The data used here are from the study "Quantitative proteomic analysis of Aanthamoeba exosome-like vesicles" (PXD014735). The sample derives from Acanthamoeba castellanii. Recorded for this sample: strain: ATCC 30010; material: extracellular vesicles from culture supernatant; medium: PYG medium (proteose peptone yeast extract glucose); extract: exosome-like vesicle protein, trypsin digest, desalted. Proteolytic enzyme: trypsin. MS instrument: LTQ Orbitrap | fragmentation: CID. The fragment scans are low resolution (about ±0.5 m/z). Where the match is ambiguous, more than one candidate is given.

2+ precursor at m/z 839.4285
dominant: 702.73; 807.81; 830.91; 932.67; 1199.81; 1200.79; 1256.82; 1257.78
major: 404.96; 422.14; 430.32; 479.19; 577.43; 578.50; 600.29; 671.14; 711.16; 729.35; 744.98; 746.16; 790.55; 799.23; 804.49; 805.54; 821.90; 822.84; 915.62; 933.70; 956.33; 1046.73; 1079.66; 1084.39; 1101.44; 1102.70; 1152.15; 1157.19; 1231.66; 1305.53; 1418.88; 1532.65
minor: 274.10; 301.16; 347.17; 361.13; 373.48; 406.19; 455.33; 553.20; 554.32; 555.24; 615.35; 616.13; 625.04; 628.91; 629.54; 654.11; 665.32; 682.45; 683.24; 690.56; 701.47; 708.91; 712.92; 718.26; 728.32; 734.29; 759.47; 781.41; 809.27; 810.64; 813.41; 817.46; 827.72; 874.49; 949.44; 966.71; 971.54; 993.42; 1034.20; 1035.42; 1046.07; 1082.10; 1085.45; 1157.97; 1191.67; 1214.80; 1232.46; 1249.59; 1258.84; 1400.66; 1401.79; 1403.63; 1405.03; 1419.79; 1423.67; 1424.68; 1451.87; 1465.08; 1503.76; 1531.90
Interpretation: C[Carbamidomethyl]NM[Oxidation]GPGIQNLFGLLK (0.99)
Modified residues: carbamidomethylation on C1 and oxidation on M3
Precursor mass error: +2.7 ppm
Matched intensity: 50%
Cleavages seen: 12 of 14
Protein match: Inosineuridine preferring nucleoside hydrolase family protein (ACA1_101060, L8GG65)
Location: 74-88
Taxon: Acanthamoeba castellanii
Termini: one end was not made by the enzyme
What each peak is: y13^2 702.73, precursor-H2O^2 830.91, y12 1256.82, y8 932.67, y11 1199.81, y12+i 1257.78, y11+i 1200.79, y4 430.32, y8+i 933.70, y7 804.49, b7-NH3 729.35, b4 479.19, y8-NH3 915.62, b3 422.14, y10 1102.70, b12 1305.53, y7+i 805.54, b11-NH3 1231.66, y5 577.43, b10 1101.44, y6 690.56, b11-NH3+i 1232.46, b14 1531.90, b6-H2O 615.35, b7-H2O 728.32, a14 1503.76, y14^2 759.47, y12^2 628.91, b13-H2O 1400.66, y3 373.48, b8 874.49